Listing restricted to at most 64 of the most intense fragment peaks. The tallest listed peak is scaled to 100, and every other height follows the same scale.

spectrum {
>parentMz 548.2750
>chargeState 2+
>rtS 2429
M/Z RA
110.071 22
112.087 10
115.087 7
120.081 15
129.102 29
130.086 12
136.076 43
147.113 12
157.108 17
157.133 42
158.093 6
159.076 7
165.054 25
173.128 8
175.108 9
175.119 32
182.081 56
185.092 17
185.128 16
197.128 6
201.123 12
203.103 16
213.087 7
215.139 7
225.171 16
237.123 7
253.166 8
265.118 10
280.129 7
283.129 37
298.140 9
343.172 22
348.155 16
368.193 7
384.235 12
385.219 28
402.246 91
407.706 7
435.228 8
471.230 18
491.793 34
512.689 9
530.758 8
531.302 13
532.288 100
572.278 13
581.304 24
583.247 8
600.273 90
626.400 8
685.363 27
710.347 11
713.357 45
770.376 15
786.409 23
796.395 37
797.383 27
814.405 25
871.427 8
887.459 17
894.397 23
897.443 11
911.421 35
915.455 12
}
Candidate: ALNSESTFAR (firm)
Modifications: none
Chemical formula: C46H74N14O17
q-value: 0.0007
Peptide ends: one end was not made by the enzyme
Order not fixed by the main ion series: A1-L2, S6-A9
Peak labels: 175.119: y1, 581.304: y5, 710.347: y6, 797.383: y7, 911.421: y8, 185.128: b2, 157.108: y1-H2O, 158.093: y1-NH3, 894.397: y8-NH3, 368.193: b4-H2O, 157.133: a2, 112.087: imm R-NH3, 120.081: imm F

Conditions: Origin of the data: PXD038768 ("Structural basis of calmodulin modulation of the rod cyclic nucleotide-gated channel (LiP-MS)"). The origin of the sample is Bos taurus. The sample: material: rod outer segment membranes. The peptides result from digestion with trypsin. Note that the data were acquired on Orbitrap Exploris 480 with HCD fragmentation.